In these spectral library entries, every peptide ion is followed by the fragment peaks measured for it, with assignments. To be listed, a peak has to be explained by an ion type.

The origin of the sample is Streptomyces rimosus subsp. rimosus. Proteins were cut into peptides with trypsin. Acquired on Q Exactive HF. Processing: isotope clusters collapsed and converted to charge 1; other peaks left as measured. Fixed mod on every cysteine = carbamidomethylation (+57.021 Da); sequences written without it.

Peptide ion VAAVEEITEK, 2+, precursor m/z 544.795
	m/z: 84.082 | I: 0.08 <imm K-NH3>
	m/z: 86.097 | I: 0.14 <imm L/I>
	m/z: 102.056 | I: 0.04 <imm E>
	m/z: 115.087 | I: 0.07 <internal AA-CO>
	m/z: 129.103 | I: 0.10 <y1-H2O>
	m/z: 130.087 | I: 0.04 <y1-NH3>
	m/z: 143.082 | I: 0.05 <internal AA>
	m/z: 143.118 | I: 0.95 <a2>
	m/z: 147.113 | I: 0.13 <y1>
	m/z: 171.113 | I: 1.00 <b2>
	m/z: 197.129 | I: 0.08 <internal IT-H2O>
	m/z: 201.124 | I: 0.04 <internal VE-CO>
	m/z: 215.140 | I: 0.03 <internal IT>
	m/z: 229.119 | I: 0.05 <internal VE>
	m/z: 231.098 | I: 0.04 <internal TE>
	m/z: 242.151 | I: 0.35 <b3>
	m/z: 258.146 | I: 0.05 <y2-H2O>
	m/z: 259.093 | I: 0.09 <internal EE>
	m/z: 276.156 | I: 0.07 <y2>
	m/z: 300.157 | I: 0.05 <internal AVE>
	m/z: 358.161 | I: 0.06 <internal VEE>
	m/z: 371.193 | I: 0.02 <internal AAVE>
	m/z: 372.176 | I: 0.03 <internal EEI>
	m/z: 377.204 | I: 0.34 <y3>
	m/z: 429.199 | I: 0.13 <internal AVEE>
	m/z: 473.224 | I: 0.02 <internal EEIT>
	m/z: 490.289 | I: 0.14 <y4>
	m/z: 601.317 | I: 0.03 <y5-H2O>
	m/z: 619.332 | I: 0.16 <y5>
	m/z: 730.361 | I: 0.08 <y6-H2O>
	m/z: 748.374 | I: 0.47 <y6>
	m/z: 847.443 | I: 0.29 <y7>
	m/z: 918.480 | I: 0.46 <y8>
	m/z: 989.518 | I: 0.26 <y9>
Match confidence: 0.99

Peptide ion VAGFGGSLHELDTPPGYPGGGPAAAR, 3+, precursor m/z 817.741
	m/z: 171.113 | I: 0.05 <b2>
	m/z: 175.120 | I: 0.05 <y1>
	m/z: 228.136 | I: 0.03 <b3>
	m/z: 252.135 | I: 0.07 <internal PPG>
	m/z: 312.156 | I: 0.04 <internal LDT-H2O>
	m/z: 318.146 | I: 0.03 <internal PGY>
	m/z: 330.167 | I: 0.16 <internal LDT>
	m/z: 459.209 | I: 0.40 <internal ELDT>
	m/z: 599.326 | I: 0.06 <y7>
	m/z: 656.348 | I: 0.19 <y8>
	m/z: 683.327 | I: 0.08 <y15-H2O 2+>
	m/z: 736.375 | I: 0.03 <y9-NH3>
	m/z: 753.402 | I: 1.00 <y9>
	m/z: 826.421 | I: 0.04 <b9>
	m/z: 955.463 | I: 0.07 <b10>
	m/z: 973.488 | I: 0.06 <y11>
	m/z: 1068.545 | I: 0.03 <b11>
	m/z: 1070.540 | I: 0.33 <y12>
	m/z: 1167.593 | I: 0.35 <y13>
	m/z: 1183.577 | I: 0.09 <b12>
	m/z: 1266.613 | I: 0.10 <b13-H2O>
	m/z: 1268.631 | I: 0.04 <y14>
	m/z: 1284.623 | I: 0.14 <b13>
Match confidence: 0.99

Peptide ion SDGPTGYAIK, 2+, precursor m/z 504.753
	m/z: 70.066 | I: 1.00 <imm P>
	m/z: 84.082 | I: 0.27 <imm K-NH3>
	m/z: 86.097 | I: 0.92 <imm L/I>
	m/z: 127.087 | I: 0.31 <internal GP-CO>
	m/z: 129.103 | I: 0.53 <y1-H2O>
	m/z: 130.087 | I: 0.36 <y1-NH3>
	m/z: 136.076 | I: 0.19 <imm Y>
	m/z: 147.113 | I: 0.82 <y1>
	m/z: 155.082 | I: 0.25 <internal GP>
	m/z: 171.113 | I: 0.13 <internal PT-CO>
	m/z: 175.072 | I: 0.52 <a2>
	m/z: 199.108 | I: 0.08 <internal PT>
	m/z: 203.067 | I: 0.69 <b2>
	m/z: 238.119 | I: 0.08 <internal GPT-H2O>
	m/z: 256.129 | I: 0.09 <internal GPT>
	m/z: 260.087 | I: 0.12 <b3>
	m/z: 260.197 | I: 0.27 <y2>
	m/z: 276.162 | I: 0.15 <y5 2+>
	m/z: 292.127 | I: 0.29 <internal GYA>
	m/z: 317.682 | I: 0.08 <y6-H2O 2+>
	m/z: 331.234 | I: 0.24 <y3>
	m/z: 393.174 | I: 0.14 <internal TGYA>
	m/z: 490.230 | I: 0.11 <internal PTGYA>
	m/z: 494.297 | I: 0.09 <y4>
	m/z: 551.320 | I: 0.50 <y5>
	m/z: 652.367 | I: 0.62 <y6>
	m/z: 749.420 | I: 0.71 <y7>
	m/z: 788.431 | I: 0.13 <y8-H2O>
	m/z: 806.441 | I: 0.55 <y8>
Match confidence: 0.99

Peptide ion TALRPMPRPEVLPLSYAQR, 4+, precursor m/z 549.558
	m/z: 175.120 | I: 0.33 <y1>
	m/z: 303.178 | I: 0.06 <y2>
	m/z: 374.214 | I: 0.20 <y3>
	m/z: 537.281 | I: 0.18 <y4>
	m/z: 624.308 | I: 0.32 <y5>
	m/z: 624.850 | I: 0.39 <b11 2+>
	m/z: 737.398 | I: 0.07 <y6>
	m/z: 834.458 | I: 0.07 <y7>
	m/z: 1149.626 | I: 0.36 <b10>
	m/z: 1333.784 | I: 0.43 <a12>
	m/z: 1361.776 | I: 1.00 <b12>
	m/z: 1640.949 | I: 0.06 <b15-H2O>
Match confidence: 0.99

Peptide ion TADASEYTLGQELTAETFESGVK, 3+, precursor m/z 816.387
	m/z: 173.093 | I: 0.30 <b2>
	m/z: 186.088 | I: 0.18 <internal GQ>
	m/z: 187.145 | I: 0.08 <internal TL-CO>
	m/z: 197.129 | I: 0.11 <internal TL-H2O>
	m/z: 215.140 | I: 0.11 <internal TL>
	m/z: 258.109 | I: 0.10 <internal QE>
	m/z: 270.109 | I: 0.07 <b3-H2O>
	m/z: 288.119 | I: 0.32 <b3>
	m/z: 303.204 | I: 0.09 <y3>
	m/z: 315.131 | I: 0.14 <internal GQE>
	m/z: 359.156 | I: 0.11 <b4>
	m/z: 390.236 | I: 0.31 <y4>
	m/z: 519.280 | I: 0.17 <y5>
	m/z: 557.220 | I: 0.10 <b6-H2O>
	m/z: 575.230 | I: 0.08 <b6>
	m/z: 666.348 | I: 0.29 <y6>
	m/z: 720.287 | I: 0.09 <b7-H2O>
	m/z: 738.292 | I: 0.07 <b7>
	m/z: 767.396 | I: 0.52 <y7>
	m/z: 821.335 | I: 0.22 <b8-H2O>
	m/z: 839.339 | I: 0.08 <b8>
	m/z: 878.429 | I: 0.13 <y8-H2O>
	m/z: 896.438 | I: 0.65 <y8>
	m/z: 934.417 | I: 0.14 <b9-H2O>
	m/z: 952.434 | I: 0.07 <b9>
	m/z: 967.478 | I: 0.79 <y9>
	m/z: 1050.515 | I: 0.12 <y10-H2O>
	m/z: 1068.524 | I: 1.00 <y10>
	m/z: 1137.522 | I: 0.06 <b11>
	m/z: 1163.605 | I: 0.08 <y11-H2O>
	m/z: 1181.606 | I: 0.36 <y11>
	m/z: 1266.548 | I: 0.14 <b12>
	m/z: 1292.641 | I: 0.10 <y12-H2O>
	m/z: 1310.652 | I: 0.20 <y12>
	m/z: 1420.697 | I: 0.11 <y13-H2O>
	m/z: 1477.719 | I: 0.08 <y14-H2O>
	m/z: 1495.728 | I: 0.14 <y14>
Match confidence: 0.99